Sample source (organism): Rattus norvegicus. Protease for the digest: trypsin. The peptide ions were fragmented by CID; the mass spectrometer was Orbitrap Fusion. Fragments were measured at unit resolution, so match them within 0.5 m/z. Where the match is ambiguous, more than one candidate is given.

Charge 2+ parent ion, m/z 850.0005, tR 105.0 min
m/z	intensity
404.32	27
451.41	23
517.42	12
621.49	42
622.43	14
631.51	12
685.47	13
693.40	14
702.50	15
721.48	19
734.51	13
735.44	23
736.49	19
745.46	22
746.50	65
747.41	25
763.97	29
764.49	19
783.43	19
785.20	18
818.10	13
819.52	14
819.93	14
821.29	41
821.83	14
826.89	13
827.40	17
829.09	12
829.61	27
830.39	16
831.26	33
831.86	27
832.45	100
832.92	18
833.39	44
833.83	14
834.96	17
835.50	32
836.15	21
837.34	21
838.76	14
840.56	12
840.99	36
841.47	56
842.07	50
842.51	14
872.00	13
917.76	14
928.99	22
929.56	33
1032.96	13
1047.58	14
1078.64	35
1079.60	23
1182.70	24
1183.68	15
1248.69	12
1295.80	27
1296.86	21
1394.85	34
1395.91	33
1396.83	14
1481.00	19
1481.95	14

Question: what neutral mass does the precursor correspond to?
Neutral mass = 2 × (m/z − 1.00728) = 1697.986 Da.

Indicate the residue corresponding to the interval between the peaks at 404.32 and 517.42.
The distance between the peaks is 113.10, which fits the residue mass of leucine or isoleucine (L/I), 113.08.

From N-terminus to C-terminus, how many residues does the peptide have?
The peptide has 10 residues.

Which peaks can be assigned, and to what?
841.47 (parent-H2O²⁺), 621.49 (y3), 1078.64 (b7), 404.32 (b1), 1295.80 (y9), 1182.70 (y8), 451.41 (y1), 1079.60 (b7 isotope), 1296.86 (y9 isotope), 736.49 (y4), 702.50 (b4), 1183.68 (y8 isotope), 622.43 (y3 isotope), 685.47 (b4-NH3), 1248.69 (b9), 517.42 (b2), 631.51 (b3)

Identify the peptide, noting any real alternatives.
(itraq8)-VINAFNDGLK(itraq8) 98%

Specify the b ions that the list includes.
b1, b2, b3, b4, b7 and b9.

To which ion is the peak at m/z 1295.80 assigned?
The annotation at m/z 1295.80 is y9, which stands for the last 9 residues (INAFNDGLK), charge 1+.

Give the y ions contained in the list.
y1, y3, y4, y8 and y9.

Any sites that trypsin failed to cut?
It has none.